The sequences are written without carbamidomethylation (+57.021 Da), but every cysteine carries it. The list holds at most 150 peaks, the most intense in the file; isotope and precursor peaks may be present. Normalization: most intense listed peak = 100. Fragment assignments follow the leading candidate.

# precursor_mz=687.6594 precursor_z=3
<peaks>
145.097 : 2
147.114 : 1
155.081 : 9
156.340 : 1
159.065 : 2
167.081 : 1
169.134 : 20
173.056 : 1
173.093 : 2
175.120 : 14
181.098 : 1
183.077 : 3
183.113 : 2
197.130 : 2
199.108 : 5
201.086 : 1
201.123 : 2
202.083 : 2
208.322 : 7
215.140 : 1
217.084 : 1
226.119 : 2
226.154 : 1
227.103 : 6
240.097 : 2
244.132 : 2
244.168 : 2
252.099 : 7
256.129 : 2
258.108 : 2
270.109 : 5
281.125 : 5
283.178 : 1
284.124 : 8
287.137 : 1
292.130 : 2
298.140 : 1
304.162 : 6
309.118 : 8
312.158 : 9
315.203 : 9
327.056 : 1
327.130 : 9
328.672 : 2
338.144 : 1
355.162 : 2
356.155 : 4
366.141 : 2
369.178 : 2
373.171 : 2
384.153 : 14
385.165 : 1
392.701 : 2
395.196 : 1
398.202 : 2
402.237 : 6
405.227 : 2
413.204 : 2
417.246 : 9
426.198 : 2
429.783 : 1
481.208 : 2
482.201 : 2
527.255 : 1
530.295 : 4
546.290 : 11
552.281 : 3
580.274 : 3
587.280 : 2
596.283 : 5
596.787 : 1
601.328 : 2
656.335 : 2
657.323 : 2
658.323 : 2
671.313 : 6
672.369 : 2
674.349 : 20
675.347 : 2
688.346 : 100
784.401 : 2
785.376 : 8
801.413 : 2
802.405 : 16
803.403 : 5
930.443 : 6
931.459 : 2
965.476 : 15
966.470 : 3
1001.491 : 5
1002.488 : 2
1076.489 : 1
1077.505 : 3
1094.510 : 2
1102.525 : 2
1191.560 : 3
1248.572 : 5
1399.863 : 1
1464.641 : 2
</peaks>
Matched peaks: 169.134 is int(PV-28), 674.349 is y5, 802.405 is y6, 965.476 is y7, 175.120 is y1, 384.153 is b5-17, 546.290 is y4, 312.158 is int(PVD), 327.130 is b4-17, 155.081 is int(GP), 417.246 is y3, 284.124 is int(GPE), 785.376 is y6-17, 304.162 is y2, 227.103 is int(PE), 270.109 is b3-17, 596.283 is y9^2, 1248.572 is y10, 199.108 is int(PE-28), 803.403 is y6 13C, 1191.560 is y9, 580.274 is b7-17, 183.077 is b2-17, 1077.505 is y8-17, 1464.641 is y12, 292.130 is int(YQ), 392.701 is y6-18^2, 481.208 is b6-17, 369.178 is int(GPVD), 197.130 is int(PV), 784.401 is y6-18, 413.204 is int(PVDT), 657.323 is y5-17, 256.129 is int(TGP), 1094.510 is y8, 656.335 is y5-18, 328.672 is y5-18^2, 373.171 is int(VDTG), 240.097 is int(QE-18), 587.280 is y9-18^2, 202.083 is int(SGG), 675.347 is y5 13C, 658.323 is y5-17 13C, 258.108 is int(QE), 596.787 is y9^2 13C, 287.137 is b3, 217.084 is int(DT), 1076.489 is y8-18
Candidate: QASGGPVDTGPEYQQELER
Match probability: 99%
Calculated mass: 2059.9447 Da; Matched intensity: 52%; Backbone bonds with an ion: 12 of 18; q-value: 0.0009; Protein's organism: Felis catus; Observed mass: 2059.956 Da; Residues whose order the peaks leave open: Q1-S3, G4-V7, D8-T9

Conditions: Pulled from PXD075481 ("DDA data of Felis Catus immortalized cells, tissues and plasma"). The sample comes from Felis catus. Sample conditions: material: brain tissue; health: healthy. Protein digestion was performed with trypsin. Instrument = Q Exactive HF; fragmentation = HCD.